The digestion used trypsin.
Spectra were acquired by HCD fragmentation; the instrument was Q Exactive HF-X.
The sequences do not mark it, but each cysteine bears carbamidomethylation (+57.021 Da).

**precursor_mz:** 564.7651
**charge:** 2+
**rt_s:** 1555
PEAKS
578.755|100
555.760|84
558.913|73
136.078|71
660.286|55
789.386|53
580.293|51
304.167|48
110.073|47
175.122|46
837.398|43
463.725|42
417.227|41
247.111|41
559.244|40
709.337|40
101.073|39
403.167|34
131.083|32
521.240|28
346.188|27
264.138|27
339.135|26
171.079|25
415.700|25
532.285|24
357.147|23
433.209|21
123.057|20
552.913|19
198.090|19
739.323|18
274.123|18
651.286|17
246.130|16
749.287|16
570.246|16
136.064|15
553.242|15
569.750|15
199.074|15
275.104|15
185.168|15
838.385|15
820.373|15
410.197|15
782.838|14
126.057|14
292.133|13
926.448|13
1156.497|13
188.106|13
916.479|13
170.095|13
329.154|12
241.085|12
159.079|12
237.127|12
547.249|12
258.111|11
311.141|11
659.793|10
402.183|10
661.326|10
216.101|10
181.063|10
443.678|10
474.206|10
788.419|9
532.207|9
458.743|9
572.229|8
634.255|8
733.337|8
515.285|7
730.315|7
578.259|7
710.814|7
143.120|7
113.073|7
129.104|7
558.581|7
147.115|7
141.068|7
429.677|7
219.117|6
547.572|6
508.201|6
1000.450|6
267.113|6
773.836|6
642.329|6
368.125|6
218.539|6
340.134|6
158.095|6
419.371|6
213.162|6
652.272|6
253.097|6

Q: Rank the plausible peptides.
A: QYQEYAGNR
P(correct): 0.99
Runners-up: none

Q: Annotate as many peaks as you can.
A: 175.122: y1, 346.188: y3, 417.227: y4, 580.293: y5, 709.337: y6, 837.398: y7, 292.133: b2, 158.095: y1-NH3, 820.373: y7-NH3, 410.197: y7-H2O²⁺, 274.123: b2-H2O, 275.104: b2-NH3, 402.183: b3-H2O, 403.167: b3-NH3, 532.207: b4-NH3, 101.073: a1, 264.138: a2, 555.760: p-H2O²⁺, 136.078: imm(Y)

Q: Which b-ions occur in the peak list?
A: b2.

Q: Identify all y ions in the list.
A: y1, y3, y4, y5, y6 and y7.

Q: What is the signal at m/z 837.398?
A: That's y7 at m/z 837.398, in other words the last 7 residues (QEYAGNR), charge 1+.